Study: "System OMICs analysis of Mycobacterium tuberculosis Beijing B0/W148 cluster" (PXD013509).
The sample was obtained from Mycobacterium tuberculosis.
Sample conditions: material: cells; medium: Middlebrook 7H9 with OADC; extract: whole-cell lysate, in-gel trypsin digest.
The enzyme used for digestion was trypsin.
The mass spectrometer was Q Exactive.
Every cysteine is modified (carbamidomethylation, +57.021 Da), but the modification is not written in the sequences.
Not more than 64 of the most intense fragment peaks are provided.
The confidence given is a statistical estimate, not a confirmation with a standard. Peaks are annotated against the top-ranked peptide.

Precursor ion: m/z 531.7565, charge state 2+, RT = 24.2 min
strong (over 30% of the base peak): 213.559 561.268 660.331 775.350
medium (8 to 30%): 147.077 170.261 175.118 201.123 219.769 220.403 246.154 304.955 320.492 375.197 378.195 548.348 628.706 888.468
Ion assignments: y_1+ (175.118), y_2+ (246.154), y_3+ (375.197), y_5+ (561.268), y_6+ (660.331), y_7+ (775.350), a_2+ (147.077), internal SL (201.123)
Top hit: SSLDVADEAR (very high, 99%)
PTMs: none
Formula: C42H71N13O19
Monoisotopic mass: 1061.4989 Da
Mass error: -0.4 ppm
Bond coverage: 6 of 9
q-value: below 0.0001
Precursor neutral mass: 1061.498 Da
Residues whose order the peaks leave open: S1-L3, A6-D7